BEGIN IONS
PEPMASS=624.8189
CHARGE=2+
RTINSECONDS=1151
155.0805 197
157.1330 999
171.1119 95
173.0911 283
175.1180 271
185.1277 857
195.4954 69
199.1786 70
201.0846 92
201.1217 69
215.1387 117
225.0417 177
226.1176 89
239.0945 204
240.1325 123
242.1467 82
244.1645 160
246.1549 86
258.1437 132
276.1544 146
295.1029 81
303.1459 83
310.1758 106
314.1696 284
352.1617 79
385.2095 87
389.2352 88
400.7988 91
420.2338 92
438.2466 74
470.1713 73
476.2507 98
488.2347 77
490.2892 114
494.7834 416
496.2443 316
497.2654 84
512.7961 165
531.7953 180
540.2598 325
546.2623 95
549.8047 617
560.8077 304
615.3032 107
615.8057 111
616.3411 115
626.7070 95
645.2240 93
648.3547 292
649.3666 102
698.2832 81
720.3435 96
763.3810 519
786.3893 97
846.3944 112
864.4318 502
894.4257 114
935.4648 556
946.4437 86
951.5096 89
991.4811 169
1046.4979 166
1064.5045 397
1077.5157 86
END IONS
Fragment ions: 276.1544: y2 | 389.2352: y3 | 490.2892: y4 | 648.3547: y6 | 763.3810: y7 | 864.4318: y8 | 935.4648: y9 | 1064.5045: y10 | 185.1277: b2 | 314.1696: b3 | 385.2095: b4 | 258.1437: y2-H2O | 1046.4979: y10-H2O | 157.1330: a2 | 155.0805: internal AT-H2O | 173.0911: internal AT | 201.0846: internal EA | 215.1387: internal TL
Candidates, best first:
#1 ALEATN(+0.98)GTTLEK [0.99]
Formula: C52H89N13O22; Explained intensity: 48%; Order taken from the database: A1-L2, G7-T8, E11-K12

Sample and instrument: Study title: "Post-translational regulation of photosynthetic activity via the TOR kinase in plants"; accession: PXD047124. organism=Nicotiana benthamiana. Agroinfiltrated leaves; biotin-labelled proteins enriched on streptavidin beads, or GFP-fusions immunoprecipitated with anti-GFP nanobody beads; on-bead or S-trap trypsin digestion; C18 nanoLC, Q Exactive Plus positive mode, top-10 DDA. The sample: material: leaf; treatment: AZD-8055 (TOR inhibitor); dose: 10 µM. Digestion of the proteins employed trypsin. Fragmented by HCD.